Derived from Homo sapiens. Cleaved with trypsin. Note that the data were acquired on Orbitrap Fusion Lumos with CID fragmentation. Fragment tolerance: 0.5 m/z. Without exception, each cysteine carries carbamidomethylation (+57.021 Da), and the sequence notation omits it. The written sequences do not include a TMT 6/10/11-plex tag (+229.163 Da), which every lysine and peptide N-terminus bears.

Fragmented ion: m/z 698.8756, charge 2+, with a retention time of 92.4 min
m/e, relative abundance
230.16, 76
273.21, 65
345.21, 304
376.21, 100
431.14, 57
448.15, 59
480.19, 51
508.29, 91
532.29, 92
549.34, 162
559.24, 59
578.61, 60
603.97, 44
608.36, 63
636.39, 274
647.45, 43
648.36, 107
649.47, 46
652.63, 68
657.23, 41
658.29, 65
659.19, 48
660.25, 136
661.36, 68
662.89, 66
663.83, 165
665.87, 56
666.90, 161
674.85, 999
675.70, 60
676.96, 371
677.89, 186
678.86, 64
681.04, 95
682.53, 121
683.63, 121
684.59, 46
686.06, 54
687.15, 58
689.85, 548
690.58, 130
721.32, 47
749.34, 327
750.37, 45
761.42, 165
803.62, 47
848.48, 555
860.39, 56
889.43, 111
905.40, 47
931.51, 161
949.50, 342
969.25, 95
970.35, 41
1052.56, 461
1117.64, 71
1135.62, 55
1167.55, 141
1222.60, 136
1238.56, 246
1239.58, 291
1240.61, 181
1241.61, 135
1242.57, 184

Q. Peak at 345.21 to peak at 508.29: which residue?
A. The match is tyrosine (Y): gap 163.08, residue mass 163.06.

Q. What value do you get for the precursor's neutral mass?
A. Multiplying (m/z − 1.00728) by 2 gives a neutral mass of 1395.737 Da.

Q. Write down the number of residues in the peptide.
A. Residue count: 9.

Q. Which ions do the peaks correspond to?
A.
m/z 345.21: b(1)
m/z 431.14: y(3)-17
m/z 448.15: y(3)
m/z 480.19: a(2)
m/z 508.29: b(2)
m/z 532.29: y(4)-17
m/z 549.34: y(4)
m/z 608.36: a(3)
m/z 636.39: b(3)
m/z 648.36: y(5)
m/z 649.47: y(5) isotope
m/z 689.85: parent-18^2+
m/z 721.32: a(4)
m/z 749.34: b(4)
m/z 750.37: b(4) isotope
m/z 761.42: y(6)
m/z 848.48: b(5)
m/z 889.43: y(7)
m/z 931.51: b(6)-18
m/z 949.50: b(6)
m/z 1052.56: y(8)
m/z 1117.64: b(7)-18
m/z 1135.62: b(7)
m/z 1222.60: b(8)

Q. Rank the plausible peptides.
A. DYQLVTWSR, probability 0.99

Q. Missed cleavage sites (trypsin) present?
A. No.

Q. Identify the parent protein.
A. GATOR2 complex protein WDR59 (WDR59, Q6PJI9), residues 299 to 307.

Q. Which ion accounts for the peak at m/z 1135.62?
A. Assignment for m/z 1135.62: b(7), i.e. the first 7 residues (DYQLVTW), charge 1+.

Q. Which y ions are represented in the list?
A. y3, y4, y5, y6, y7 and y8.